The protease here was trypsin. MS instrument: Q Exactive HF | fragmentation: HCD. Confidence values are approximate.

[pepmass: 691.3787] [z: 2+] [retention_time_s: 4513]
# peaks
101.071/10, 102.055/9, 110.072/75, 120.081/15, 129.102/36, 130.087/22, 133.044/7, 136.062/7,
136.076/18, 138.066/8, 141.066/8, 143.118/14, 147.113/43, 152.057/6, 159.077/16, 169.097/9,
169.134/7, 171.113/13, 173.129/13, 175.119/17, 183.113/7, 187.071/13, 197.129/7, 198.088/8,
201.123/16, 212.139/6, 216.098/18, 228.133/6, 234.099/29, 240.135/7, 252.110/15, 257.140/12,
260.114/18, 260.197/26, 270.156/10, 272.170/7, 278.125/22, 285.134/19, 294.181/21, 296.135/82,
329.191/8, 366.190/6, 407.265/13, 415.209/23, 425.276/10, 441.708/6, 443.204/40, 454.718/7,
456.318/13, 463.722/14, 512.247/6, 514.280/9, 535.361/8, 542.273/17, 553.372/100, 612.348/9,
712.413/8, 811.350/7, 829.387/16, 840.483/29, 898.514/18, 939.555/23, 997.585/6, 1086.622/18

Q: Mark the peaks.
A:
102.055	immonium E
110.072	immonium H
120.081	immonium F
129.102	y1-H2O
130.087	y1-NH3
141.066	b2-H2O
147.113	y1
159.077	b2
169.134	internal-PV-CO
197.129	internal-PV
257.140	internal-HF-CO
260.197	y2
278.125	b3-H2O
285.134	internal-HF
294.181	internal-PPV
296.135	b3
407.265	internal-PPVL
415.209	a4
443.204	b4
454.718	b9-H2O^2
456.318	y4
463.722	b9^2
512.247	b10^2
514.280	a5
542.273	b5
553.372	y5
612.348	y11^2
829.387	b8
840.483	y8
939.555	y9
1086.622	y10

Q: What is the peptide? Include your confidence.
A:
1. GTHFVGTEPPVLK (prob. 0.99)